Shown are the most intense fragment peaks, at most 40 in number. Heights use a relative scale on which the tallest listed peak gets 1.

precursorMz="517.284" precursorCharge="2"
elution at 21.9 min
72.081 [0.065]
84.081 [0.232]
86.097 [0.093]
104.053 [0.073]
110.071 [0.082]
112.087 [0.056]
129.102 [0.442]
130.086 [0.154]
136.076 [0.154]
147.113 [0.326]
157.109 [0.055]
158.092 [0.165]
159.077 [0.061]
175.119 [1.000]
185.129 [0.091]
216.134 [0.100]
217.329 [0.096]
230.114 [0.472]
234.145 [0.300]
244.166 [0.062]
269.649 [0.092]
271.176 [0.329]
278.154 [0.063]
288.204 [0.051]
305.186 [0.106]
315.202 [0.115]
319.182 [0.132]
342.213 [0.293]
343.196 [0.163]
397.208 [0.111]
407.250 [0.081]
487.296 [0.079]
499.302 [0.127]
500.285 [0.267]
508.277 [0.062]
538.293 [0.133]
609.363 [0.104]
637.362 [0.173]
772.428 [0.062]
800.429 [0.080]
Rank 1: RIHMVYSK
Reliability: almost certain, 99%
Other possibilities: nothing close
Modifications: none
Elemental formula: C46H76N14O11S
Calculated monoisotopic mass: 1032.5539 Da
From protein: U1 small nuclear ribonucleoprotein 70 kDa (Snrnp70, Q62376)
Assigned peaks:
| m/z | ion |
|---|---|
| 147.113 | y1 +K |
| 234.145 | y2 +S |
| 397.208 | y3 +Y |
| 407.250 | b3 +RIH |
| 538.293 | b4 +M |
| 269.649 | b4++ |
| 637.362 | b5 +V |
| 319.182 | b5++ |
| 800.429 | b6 +Y |
| 129.102 | y1-H2O |
| 130.086 | y1-NH3 |
| 216.134 | y2-H2O |
| 609.363 | a5 |
| 772.428 | a6 |
| 508.277 | p-H2O++ |
| 72.081 | immonium V |
| 84.081 | immonium K-NH3 |
| 86.097 | immonium L/I |
| 104.053 | immonium M |
| 110.071 | immonium H |
| 112.087 | immonium R-NH3 |
| 136.076 | immonium Y |

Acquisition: organism=Mus musculus. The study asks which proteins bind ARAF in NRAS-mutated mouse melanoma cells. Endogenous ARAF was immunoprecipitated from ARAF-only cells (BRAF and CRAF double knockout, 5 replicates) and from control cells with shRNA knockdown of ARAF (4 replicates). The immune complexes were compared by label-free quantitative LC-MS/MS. The sample: strain: NRAS-mutated mouse melanoma cells; material: cultured melanoma cells; medium: HAM F-12 with 10% fetal bovine serum; extract: anti-ARAF immunoprecipitation, on-bead tryptic digest. Proteins were proteolysed with trypsin. Which instrument and fragmentation? Q Exactive HF-X and HCD.